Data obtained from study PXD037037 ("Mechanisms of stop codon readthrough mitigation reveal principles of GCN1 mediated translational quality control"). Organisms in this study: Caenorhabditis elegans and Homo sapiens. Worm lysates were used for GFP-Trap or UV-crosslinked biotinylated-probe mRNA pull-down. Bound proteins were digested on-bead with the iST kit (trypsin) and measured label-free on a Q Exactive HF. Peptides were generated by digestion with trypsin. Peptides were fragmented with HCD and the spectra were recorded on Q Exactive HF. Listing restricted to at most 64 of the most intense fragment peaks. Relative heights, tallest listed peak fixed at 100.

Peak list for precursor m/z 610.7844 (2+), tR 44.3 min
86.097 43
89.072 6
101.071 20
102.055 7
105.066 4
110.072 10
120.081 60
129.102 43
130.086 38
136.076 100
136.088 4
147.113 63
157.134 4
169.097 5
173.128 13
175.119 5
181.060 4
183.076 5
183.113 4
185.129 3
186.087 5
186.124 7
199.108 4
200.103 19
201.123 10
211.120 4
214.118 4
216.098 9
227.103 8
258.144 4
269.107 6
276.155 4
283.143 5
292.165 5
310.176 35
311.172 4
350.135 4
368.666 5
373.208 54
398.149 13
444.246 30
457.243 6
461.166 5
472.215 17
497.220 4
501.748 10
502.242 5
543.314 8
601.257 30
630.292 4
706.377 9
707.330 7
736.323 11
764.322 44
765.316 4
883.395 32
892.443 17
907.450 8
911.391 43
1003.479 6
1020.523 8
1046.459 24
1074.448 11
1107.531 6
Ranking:
* AREDEYFYK (0.99)
Precursor error: +2.7 ppm | Intensity explained: 58% | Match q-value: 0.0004 | Protein match: ATPase inhibitor mai-2, mitochondrial (mai-2, O44441) | Neutral mass: 1219.554 Da | Order taken from the database: A1-R2, E3-D4
Assigned peaks:
- 102.055: imm. E
- 120.081: imm. F
- 129.102: y1-18
- 130.086: y1-17
- 136.076: imm. Y
- 147.113: y1
- 211.120: b2-17
- 292.165: y2-18
- 310.176: y2
- 457.243: y3
- 472.215: b4
- 497.220: y7^2
- 601.257: b5
- 736.323: a6
- 764.322: b6
- 883.395: a7
- 911.391: b7
- 1046.459: a8
- 1074.448: b8